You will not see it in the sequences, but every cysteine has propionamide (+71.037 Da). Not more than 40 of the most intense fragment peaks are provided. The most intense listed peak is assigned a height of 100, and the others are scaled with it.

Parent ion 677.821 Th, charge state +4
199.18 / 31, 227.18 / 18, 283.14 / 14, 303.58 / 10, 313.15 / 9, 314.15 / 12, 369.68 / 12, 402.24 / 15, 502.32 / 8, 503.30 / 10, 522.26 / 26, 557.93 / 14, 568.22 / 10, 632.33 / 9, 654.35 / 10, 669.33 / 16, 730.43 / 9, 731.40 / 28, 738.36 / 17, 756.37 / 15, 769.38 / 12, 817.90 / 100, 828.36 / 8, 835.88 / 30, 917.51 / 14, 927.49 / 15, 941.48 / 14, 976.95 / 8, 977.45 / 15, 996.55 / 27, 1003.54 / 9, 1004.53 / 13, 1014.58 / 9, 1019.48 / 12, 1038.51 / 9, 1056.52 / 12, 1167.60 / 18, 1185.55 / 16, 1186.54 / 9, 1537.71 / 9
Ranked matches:
1) HTSPVFSPANPDSSVEDCLAHLGEK | 90%
Modified residues: only the fixed ones
Molecular formula: C116H178N32O41S
Calculated mass: 2707.2548 Da
Matched intensity: 31%
Cleavages seen: 8 of 24
From protein: BCL2 like 13 (BCL2L13, A0AAA9SC71)
Organism: Bos taurus
Stretches of unproven order: H1-V5, P8-N10, P11-V15, C18-L19, A20-K25
Labelled peaks:
y(6) 654.35
y(8) 941.48
y(9) 1056.52
y(10) 1185.55
y(15) 2+ 835.88
y(18) 2+ 976.95
b(5) 522.26
b(6) 669.33
b(7) 756.37
b(10) 1038.51
b(7)-H2O 738.36
b(7)-H2O 2+ 369.68
PAN internal 283.14

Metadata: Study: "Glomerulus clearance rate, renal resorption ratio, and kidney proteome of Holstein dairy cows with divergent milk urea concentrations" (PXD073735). Sample species: Bos taurus. Conditions of this sample: strain: German Holstein; material: kidney cortex and medulla; medium: total mixed ration, 15% crude protein. The proteins underwent trypsin digestion. Mass spectrometer used: Q Exactive HF.